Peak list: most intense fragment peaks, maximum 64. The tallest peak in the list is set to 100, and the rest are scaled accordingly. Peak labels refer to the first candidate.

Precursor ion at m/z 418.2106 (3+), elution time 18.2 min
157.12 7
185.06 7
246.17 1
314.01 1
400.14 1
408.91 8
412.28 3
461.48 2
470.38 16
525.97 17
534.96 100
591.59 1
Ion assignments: 408.91 y3 +YAR, 470.38 y8++, 534.96 y9++ +E, 185.06 b2 +AI, 525.97 y9-H2O++ or y9-NH3++, 412.28 precursor-H2O+++
Hits:
1. AIEGEKDTYAR | 99%
Modifications: none | Precursor mass error: +0.4 ppm | Explained intensity: 92% | Backbone bonds with an ion: 3 of 10 | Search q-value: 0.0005 | From protein: Putative aldouronate transport system substrate-binding protein (SAMN02745229_03502, A0A1M6DBY3) | Position in protein: 207-217 | Residues whose order the peaks leave open: A1-I2, G4-T8, Y9-R11

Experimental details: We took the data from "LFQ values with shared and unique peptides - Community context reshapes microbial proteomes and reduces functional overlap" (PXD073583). The sample: medium: YCFA medium. The proteins were cleaved with trypsin. Ions fragmented via CID. Fragments were measured at unit resolution, so match them within 0.5 m/z.